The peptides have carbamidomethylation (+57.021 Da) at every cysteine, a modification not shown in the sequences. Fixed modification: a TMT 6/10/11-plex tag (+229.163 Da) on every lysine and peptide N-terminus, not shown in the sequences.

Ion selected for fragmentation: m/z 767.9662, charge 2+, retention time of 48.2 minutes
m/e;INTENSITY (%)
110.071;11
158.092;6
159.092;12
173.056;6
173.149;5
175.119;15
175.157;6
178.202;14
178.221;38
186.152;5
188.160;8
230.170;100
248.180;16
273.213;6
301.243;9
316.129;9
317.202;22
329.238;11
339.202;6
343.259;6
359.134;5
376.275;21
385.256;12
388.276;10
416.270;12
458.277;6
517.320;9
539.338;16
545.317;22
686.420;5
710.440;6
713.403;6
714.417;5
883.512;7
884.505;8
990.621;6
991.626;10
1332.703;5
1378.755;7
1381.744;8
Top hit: SVEPALGIYK
Match confidence: 99%
PTMs: only the fixed ones | Precursor mass error: +0.4 ppm | Backbone bonds with an ion: 7 of 9 | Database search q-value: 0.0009
Labelled peaks: 230.170 [tag ion], 545.317 [b3], 317.202 [b1], 376.275 [y1], 539.338 [y2], 416.270 [b2], 388.276 [a2], 517.320 [a3], 883.512 [b7], 339.202 [internal PALG], 990.621 [y7], 713.403 [b5]

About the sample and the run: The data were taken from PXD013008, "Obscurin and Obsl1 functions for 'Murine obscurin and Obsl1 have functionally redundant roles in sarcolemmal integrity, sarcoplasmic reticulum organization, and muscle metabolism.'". Material from Mus musculus was analysed. Experimental condition: run type: fraction series; material: soleus muscle. The enzyme used for digestion was trypsin. The instrument in this experiment was LTQ Orbitrap Elite; ions were fragmented by HCD.